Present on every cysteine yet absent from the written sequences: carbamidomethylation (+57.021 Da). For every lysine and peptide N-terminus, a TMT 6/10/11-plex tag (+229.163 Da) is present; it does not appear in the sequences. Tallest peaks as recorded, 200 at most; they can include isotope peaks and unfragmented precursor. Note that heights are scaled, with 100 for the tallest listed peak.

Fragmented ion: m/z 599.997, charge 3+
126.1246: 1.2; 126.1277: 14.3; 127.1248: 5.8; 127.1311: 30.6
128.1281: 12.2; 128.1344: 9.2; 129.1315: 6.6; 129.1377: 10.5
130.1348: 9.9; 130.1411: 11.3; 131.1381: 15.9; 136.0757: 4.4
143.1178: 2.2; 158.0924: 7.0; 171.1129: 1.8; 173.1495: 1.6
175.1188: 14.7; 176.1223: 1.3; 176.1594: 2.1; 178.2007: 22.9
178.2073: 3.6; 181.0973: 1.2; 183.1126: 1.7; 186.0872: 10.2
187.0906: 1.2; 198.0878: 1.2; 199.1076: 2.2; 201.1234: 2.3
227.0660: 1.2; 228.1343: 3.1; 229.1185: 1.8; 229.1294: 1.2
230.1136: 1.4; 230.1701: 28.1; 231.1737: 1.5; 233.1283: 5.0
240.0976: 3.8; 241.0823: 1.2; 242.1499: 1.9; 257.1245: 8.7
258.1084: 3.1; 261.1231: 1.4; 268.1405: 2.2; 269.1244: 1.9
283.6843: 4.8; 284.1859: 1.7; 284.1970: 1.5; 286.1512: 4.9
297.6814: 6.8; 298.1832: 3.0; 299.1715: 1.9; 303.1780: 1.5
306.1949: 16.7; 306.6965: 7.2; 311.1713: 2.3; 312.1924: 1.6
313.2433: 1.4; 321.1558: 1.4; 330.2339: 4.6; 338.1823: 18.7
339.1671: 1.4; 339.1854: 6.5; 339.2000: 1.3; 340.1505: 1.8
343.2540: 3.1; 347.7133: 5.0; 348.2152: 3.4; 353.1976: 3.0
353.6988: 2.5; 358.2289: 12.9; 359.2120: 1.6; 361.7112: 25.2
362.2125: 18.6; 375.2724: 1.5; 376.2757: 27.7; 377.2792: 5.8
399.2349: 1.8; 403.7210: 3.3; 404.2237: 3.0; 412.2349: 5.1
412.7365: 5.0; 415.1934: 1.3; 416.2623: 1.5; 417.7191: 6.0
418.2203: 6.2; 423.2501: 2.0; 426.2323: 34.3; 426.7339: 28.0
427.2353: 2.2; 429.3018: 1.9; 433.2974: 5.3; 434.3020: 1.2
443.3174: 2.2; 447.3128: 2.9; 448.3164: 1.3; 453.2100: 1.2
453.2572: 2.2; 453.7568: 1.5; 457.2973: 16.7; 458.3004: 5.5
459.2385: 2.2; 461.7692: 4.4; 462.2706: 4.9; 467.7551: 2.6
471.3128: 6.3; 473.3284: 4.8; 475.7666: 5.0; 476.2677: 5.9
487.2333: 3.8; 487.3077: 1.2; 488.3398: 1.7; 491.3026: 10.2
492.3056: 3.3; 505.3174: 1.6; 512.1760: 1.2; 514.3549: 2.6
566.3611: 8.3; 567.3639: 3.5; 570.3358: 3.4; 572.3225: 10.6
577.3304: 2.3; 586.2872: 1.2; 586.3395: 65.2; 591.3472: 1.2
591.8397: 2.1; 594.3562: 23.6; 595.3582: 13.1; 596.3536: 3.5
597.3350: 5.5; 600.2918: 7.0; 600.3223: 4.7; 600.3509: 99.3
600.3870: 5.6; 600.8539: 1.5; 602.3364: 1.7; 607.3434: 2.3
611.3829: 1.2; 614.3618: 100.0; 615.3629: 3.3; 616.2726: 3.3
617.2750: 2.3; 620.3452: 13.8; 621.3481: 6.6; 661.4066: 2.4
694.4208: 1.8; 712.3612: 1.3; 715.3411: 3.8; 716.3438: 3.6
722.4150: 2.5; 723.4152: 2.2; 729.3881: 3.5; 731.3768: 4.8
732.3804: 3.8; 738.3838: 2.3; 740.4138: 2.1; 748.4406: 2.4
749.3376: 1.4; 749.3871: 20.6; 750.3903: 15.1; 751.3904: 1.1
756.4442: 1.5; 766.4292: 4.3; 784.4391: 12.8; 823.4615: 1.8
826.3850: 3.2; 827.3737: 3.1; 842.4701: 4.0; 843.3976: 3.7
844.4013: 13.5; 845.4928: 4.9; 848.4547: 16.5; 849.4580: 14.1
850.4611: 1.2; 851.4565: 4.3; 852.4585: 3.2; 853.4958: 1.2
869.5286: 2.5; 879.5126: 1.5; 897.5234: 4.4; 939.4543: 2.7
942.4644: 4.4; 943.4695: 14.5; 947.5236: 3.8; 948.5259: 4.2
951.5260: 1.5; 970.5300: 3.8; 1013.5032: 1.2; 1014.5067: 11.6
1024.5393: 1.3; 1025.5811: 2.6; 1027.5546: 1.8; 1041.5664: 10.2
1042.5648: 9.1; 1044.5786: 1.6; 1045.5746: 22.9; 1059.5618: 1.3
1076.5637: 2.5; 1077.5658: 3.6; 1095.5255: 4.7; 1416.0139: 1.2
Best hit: LNHQEVVEEDK [99%]
Chemical formula: C72[13C]8H130N18[15N]2O26
Matched intensity: 41%
Bond coverage: 10 of 10
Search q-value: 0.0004
Protein match: Pre-mRNA-splicing factor SYF2 (Syf2, Q9D198)
Location: 49-59
Taxon: Mus musculus
Measured neutral mass: 1796.969 Da
Identified fragments:
426.23: b5 2+
127.13: reporter
230.17: intact tag
426.73: b5 2+ M+1
376.28: y1
361.71: b4 2+
594.36: b3
749.39: y4
362.21: b4 2+ M+1
457.30: b2
848.45: y5
131.14: reporter
750.39: y4 M+1
126.13: reporter
849.46: y5 M+1
620.35: y3
595.36: b3 M+1
128.13: reporter
130.14: reporter
129.14: reporter
491.30: y2
130.13: reporter
128.13: reporter
566.36: a3
297.68: b3 2+
621.35: y3 M+1
129.13: reporter
418.22: b5-NH3 2+ M+1
417.72: b5-NH3 2+
476.27: b6 2+ M+1
127.12: reporter
377.28: y1 M+1
458.30: b2 M+1
475.77: b6 2+
731.38: y4-H2O
851.46: b5
948.53: y6 M+1
947.52: y6
732.38: y4-H2O M+1
567.36: a3 M+1
492.31: y2 M+1
852.46: b5 M+1
343.25: b1
298.18: b3 2+ M+1
353.20: b4-NH3 2+
722.42: b4
353.70: b4-NH3 2+ M+1
1076.56: y7
577.33: b3-NH3
427.24: b5 2+ M+2
723.42: b4 M+1
429.30: a2
823.46: a5
694.42: a4
602.34: y3-H2O
231.17: intact tag M+1
126.12: reporter
850.46: y5 M+2
751.39: y4 M+2

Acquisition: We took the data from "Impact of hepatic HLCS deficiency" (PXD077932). The sample was obtained from Mus musculus. Conditions of this sample: run type: fraction series; material: liver; genotype: Hlcs floxed; time: 24 h fasted; tmt mix: eGFP-injected control and iCre-injected Hlcs liver knockout; fraction: 20. The enzyme used for digestion was trypsin. The spectra come from Orbitrap Fusion Lumos, and fragmentation was by HCD.